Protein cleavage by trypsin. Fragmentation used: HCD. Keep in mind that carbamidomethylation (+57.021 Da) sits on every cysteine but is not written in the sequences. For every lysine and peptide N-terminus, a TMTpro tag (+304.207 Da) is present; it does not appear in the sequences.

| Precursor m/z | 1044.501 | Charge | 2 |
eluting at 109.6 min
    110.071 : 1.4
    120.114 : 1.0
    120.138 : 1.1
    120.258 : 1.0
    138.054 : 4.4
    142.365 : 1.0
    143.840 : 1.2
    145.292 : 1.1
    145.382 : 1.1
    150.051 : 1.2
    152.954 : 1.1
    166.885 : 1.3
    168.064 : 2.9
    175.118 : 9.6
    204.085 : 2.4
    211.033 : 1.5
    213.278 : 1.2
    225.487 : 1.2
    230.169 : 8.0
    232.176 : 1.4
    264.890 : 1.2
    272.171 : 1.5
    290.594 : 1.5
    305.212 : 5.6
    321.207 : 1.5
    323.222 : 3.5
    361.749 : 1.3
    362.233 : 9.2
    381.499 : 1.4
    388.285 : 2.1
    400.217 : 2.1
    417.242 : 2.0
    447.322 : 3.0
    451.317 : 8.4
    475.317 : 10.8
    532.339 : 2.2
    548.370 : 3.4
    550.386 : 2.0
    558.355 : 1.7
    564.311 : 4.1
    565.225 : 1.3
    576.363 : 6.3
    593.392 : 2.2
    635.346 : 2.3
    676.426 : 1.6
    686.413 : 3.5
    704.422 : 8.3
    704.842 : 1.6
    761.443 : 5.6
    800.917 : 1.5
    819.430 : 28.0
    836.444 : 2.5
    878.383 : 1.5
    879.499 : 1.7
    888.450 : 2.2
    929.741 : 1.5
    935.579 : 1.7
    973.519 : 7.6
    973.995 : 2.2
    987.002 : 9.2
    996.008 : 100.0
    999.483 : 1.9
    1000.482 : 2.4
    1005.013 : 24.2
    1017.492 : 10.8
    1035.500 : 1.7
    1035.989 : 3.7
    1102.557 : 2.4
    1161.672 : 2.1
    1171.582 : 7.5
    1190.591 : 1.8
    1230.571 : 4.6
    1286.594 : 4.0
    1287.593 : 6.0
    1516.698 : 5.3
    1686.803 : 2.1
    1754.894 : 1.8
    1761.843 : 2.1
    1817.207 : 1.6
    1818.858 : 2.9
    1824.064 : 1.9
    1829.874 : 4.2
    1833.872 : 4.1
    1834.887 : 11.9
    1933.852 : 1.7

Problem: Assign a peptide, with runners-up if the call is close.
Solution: GITQGPDES(+79.97)PSAFLER
Confidence in the match: 99%

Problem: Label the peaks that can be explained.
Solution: y1 +R at 175.118; y3 +LE at 417.242; y4 +F at 564.311; y5 +A at 635.346; y7 +PS at 819.430; b1 +G at 362.233; b2 +I at 475.317; b3 +T at 576.363; b4 +Q at 704.422; b5 +G at 761.443; b7 +PD at 973.519; b8 +E at 1102.557; y3-NH3 at 400.217; y8-H3PO4 at 888.450; y9-H3PO4 at 1017.492; y12-H3PO4 at 1286.594; b3-H2O at 558.355; b4-H2O at 686.413; b9-H3PO4 at 1171.582; a2 at 447.322; a3 at 548.370; a4 at 676.426; parent-NH3++ at 1035.989; cleaved tag at 305.212; y12-H3PO4 iso1 at 1287.593